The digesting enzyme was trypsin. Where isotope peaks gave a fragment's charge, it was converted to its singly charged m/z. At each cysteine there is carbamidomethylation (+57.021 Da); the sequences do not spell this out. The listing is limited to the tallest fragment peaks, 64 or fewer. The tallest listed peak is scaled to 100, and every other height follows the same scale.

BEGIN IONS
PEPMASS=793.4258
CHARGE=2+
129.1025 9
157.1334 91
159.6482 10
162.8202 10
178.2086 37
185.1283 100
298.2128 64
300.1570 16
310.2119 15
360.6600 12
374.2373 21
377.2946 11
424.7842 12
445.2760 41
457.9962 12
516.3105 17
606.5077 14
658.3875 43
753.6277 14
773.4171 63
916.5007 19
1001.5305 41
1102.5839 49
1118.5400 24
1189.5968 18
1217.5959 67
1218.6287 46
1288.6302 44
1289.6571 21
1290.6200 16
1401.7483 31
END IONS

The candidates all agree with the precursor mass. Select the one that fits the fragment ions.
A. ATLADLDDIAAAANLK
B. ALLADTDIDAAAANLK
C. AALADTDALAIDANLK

ALLADTDIDAAAANLK, listed as B. Matches (b and y ions) = 5 for A, 12 for B and 2 for C.

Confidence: 99%
Peak labels: [(374.2373, "y3 +NLK"), (445.2760, "y4 +A"), (516.3105, "y5 +A"), (658.3875, "y7 +AA"), (773.4171, "y8 +D"), (1001.5305, "y10 +DI"), (1102.5839, "y11 +T"), (1217.5959, "y12 +D"), (1288.6302, "y13 +A"), (1401.7483, "y14 +L"), (185.1283, "b2 +AL"), (298.2128, "b3 +L"), (129.1025, "y1-H2O"), (157.1334, "a2"), (300.1570, "internal LAD")]